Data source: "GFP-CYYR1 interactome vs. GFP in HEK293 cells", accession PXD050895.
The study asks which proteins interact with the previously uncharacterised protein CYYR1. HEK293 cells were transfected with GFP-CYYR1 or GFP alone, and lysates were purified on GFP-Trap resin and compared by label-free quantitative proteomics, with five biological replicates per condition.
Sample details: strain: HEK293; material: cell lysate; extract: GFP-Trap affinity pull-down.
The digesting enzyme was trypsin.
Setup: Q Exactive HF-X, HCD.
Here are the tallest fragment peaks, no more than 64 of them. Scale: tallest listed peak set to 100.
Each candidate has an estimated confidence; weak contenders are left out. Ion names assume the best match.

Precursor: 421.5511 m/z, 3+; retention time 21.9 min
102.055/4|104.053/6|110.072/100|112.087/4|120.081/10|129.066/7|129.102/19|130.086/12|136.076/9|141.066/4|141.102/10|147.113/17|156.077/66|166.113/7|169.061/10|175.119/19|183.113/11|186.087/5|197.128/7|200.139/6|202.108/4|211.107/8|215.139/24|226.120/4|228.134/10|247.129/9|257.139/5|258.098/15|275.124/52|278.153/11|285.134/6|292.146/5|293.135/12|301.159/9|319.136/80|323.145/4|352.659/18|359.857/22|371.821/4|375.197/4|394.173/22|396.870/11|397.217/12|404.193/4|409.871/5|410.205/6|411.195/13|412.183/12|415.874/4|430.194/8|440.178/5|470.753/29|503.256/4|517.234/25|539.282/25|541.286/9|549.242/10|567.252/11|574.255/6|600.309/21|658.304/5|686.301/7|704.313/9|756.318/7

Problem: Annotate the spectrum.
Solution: y1 +R = 175.119; y2^2 +R = 166.113; y6^2 = 397.217; y7^2 +F = 470.753; y8^2 +H = 539.282; y8^3 = 359.857; b2 +GQ = 186.087; b3 +H = 323.145; b6 +FYA = 704.313; b6^2 = 352.659; b2-NH3 = 169.061; b6-H2O = 686.301; prec-NH3^3 = 415.874; immonium E = 102.055; immonium H = 110.072; immonium R-NH3 = 112.087; immonium F = 120.081; immonium Y = 136.076

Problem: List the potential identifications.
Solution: GQHFYAVERR
Certainty: 99%
Close rivals: none